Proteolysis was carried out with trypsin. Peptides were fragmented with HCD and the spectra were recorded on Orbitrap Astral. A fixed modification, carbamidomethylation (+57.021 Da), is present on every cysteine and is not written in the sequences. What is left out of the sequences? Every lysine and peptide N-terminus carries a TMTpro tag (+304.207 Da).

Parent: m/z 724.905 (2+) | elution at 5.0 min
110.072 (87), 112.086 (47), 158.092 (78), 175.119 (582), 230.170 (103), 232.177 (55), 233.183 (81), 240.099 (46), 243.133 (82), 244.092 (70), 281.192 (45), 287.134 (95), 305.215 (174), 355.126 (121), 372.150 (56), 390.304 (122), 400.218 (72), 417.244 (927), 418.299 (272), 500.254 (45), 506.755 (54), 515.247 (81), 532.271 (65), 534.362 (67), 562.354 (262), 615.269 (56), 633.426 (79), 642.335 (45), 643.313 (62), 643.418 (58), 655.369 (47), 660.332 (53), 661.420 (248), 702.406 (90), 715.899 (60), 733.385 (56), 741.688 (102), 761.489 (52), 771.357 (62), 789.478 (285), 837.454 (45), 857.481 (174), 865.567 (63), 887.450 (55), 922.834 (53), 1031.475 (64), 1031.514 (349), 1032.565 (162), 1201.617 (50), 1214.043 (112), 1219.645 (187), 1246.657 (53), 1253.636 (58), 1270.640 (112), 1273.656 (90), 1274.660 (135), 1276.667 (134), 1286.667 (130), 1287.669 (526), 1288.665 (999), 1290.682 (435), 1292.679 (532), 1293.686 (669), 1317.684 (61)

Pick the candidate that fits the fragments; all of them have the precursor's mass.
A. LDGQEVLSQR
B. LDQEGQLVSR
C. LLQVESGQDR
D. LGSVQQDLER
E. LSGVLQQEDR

Option D.

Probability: 99%
Peak identities:
112.086: immonium R-NH3
158.092: y1-NH3+
175.119: y1+
287.134: y2-NH3+
305.215: cleaved tag
372.150: int QQD
390.304: a1+
400.218: y3-NH3+
417.244: y3+
418.299: b1+
515.247: y4-NH3+
532.271: y4+
534.362: a3+
562.354: b3+
633.426: a4+
643.313: y5-NH3+
643.418: b4-H2O+
660.332: y5+
661.420: b4+
715.899: precursor-H2O++
761.489: a5+
771.357: y6-NH3+
789.478: b5+
887.450: y7+
1031.514: y9+
1032.565: b7+